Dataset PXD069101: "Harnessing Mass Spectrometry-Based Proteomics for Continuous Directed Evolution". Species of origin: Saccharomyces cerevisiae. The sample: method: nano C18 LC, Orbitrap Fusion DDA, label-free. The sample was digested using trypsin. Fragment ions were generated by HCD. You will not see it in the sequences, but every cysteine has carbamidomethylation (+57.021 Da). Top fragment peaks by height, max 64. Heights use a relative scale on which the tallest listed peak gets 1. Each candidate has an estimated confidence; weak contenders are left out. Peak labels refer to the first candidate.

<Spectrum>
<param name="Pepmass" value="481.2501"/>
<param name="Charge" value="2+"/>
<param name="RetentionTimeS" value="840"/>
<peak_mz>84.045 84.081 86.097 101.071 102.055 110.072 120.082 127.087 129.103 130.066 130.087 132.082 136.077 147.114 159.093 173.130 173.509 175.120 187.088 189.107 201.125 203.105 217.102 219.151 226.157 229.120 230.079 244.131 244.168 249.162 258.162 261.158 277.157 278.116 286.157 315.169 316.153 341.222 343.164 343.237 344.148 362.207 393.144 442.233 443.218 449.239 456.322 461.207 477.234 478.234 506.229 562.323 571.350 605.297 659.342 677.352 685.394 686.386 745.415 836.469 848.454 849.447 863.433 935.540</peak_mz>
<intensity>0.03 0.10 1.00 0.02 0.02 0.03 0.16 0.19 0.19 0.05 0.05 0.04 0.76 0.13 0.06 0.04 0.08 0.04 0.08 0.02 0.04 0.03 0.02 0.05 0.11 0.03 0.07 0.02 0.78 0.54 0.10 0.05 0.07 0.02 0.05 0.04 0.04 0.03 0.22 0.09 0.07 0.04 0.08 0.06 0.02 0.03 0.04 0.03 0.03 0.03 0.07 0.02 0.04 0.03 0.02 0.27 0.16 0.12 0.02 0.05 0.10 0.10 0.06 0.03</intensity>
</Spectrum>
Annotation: 147.11 y(1); 745.42 y(6); 129.10 y(1)-H2O; 130.09 y(1)-NH3; 84.05 imm E-H2O; 84.08 imm K-NH3; 86.10 imm L/I; 102.06 imm E
Suggested sequence: SELNELEK (fairly high, 85%)
PTMs: none
Chemical formula: C40H68N10O17
Monoisotopic mass: 960.4764 Da
Explained intensity: 22%
Cleavages seen: 2 of 7
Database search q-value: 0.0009
Source protein: Large ribosomal subunit protein mL46 (MRPL17, P36528)
Protein positions: 39-46